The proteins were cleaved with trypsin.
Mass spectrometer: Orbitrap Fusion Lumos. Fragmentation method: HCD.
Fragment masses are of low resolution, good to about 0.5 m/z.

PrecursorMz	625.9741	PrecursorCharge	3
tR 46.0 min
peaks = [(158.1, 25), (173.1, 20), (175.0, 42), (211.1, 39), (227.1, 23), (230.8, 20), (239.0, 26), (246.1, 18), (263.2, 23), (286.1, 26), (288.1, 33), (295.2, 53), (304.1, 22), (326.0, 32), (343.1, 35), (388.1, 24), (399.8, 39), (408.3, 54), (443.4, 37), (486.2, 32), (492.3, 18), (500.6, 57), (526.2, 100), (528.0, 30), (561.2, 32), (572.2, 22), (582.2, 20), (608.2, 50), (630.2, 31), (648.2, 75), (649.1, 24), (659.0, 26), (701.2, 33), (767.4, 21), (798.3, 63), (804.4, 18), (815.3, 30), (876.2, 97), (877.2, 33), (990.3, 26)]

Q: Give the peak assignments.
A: 175.0 is y1 +R, 304.1 is y2 +E, 230.8 is y3²⁺ +R, 295.2 is y4²⁺ +E, 815.3 is y6 +PE, 408.3 is y6²⁺, 500.6 is y8²⁺ +NA, 767.4 is y13²⁺, 343.1 is b3 +ARD, 246.1 is b4²⁺ +F, 561.2 is b5 +A, 648.2 is b6 +S, 876.2 is b8 +ID, 990.3 is b9 +N, 572.2 is y4-NH3, 326.0 is b3-NH3, 630.2 is b6-H2O, 286.1 is y2-H2O or y4-H2O²⁺, 649.1 is b6 M+1, 877.2 is b8 M+1

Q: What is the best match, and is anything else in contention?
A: ARDFASIDNAPEERER
P(correct): 99%